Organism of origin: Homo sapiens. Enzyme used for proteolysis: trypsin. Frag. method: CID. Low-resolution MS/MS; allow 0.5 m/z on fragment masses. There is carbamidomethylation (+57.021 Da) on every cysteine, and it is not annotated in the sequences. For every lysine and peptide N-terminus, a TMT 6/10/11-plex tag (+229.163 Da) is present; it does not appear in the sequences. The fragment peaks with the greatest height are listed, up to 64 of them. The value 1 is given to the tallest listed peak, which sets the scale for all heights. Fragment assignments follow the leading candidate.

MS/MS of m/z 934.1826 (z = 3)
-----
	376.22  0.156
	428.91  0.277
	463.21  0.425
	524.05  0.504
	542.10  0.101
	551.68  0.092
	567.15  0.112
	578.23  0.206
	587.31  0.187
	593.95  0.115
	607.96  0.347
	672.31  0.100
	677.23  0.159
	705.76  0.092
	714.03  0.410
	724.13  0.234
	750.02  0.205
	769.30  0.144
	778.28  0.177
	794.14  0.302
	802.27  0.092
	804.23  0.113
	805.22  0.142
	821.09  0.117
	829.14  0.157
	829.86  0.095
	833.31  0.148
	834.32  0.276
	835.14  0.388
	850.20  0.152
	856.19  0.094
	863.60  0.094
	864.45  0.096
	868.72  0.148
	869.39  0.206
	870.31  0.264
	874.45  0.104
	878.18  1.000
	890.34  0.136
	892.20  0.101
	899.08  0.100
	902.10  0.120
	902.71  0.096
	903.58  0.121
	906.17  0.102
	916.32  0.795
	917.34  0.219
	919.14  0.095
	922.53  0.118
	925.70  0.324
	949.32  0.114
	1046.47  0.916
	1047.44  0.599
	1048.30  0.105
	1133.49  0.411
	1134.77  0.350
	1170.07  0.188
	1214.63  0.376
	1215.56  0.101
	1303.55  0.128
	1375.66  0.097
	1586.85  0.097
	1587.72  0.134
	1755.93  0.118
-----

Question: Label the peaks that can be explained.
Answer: 376.22 is y1 +K | 463.21 is y2 +S | 578.23 is y3 +D | 677.23 is y4 +V | 949.32 is y7 +GSQ | 1046.47 is y8 +P | 1133.49 is y9 +S | 1303.55 is y11 +GL | 1586.85 is y14 +PDA | 794.14 is y14^2 | 587.31 is b1 +K | 428.91 is b4^2 +PGD | 1214.63 is b8 | 607.96 is b8^2 | 714.03 is b10^2 +PD | 778.28 is b12^2 +AG | 834.32 is b13^2 +L | 878.18 is b14^2 +S | 1170.07 is b20^2 | 874.45 is y6-H2O | 769.30 is b12-NH3^2 or b12-H2O^2 | 869.39 is b14-NH3^2 or b14-H2O^2 | 1047.44 is y8 13C | 1215.56 is b8 13C

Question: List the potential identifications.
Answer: KPGDASSLPDAGLSPGSQVDSK
ID confidence: 99%